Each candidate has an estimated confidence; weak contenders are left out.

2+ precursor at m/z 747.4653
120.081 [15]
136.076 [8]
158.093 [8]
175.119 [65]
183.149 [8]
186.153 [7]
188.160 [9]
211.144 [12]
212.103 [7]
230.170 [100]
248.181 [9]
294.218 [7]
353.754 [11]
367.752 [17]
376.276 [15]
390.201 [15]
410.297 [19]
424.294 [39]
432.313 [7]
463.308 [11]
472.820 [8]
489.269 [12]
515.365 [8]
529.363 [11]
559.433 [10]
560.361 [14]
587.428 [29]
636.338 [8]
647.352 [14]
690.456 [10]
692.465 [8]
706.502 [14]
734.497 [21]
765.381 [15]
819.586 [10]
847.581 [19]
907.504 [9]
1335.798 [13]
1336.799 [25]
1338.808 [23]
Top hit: [TMT6plex]-K[TMT6plex]FLPLFDR
Posterior probability: 0.99
Close rivals: none
Molecular formula: C67[13C]8H118N14[15N]2O15; Monoisotopic mass: 1492.9172 Da; Mass error: -0.7 ppm; Matched intensity: 50%; Cleavages seen: 6 of 7; Protein match: 10 kDa heat shock protein, mitochondrial (Hspe1, Q64433); Measured neutral mass: 1492.916 Da; Order taken from the database: F6-D7
Identified fragments: 175.119 = y1, 647.352 = y5, 907.504 = y7, 587.428 = b1, 734.497 = b2, 847.581 = b3, 472.820 = b4^2, 529.363 = b5^2, 158.093 = y1-17, 559.433 = a1, 706.502 = a2, 819.586 = a3, 120.081 = immonium F, 230.170 = tag ion

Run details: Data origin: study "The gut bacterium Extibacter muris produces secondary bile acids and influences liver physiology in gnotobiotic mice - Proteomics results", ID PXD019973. Sample source (organism): Mus musculus. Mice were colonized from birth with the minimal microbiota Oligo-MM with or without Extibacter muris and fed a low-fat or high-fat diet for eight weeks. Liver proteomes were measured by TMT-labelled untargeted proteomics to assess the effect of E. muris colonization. The sample: material: liver. Proteins were subjected to digestion with trypsin. Recorded on Q Exactive HF.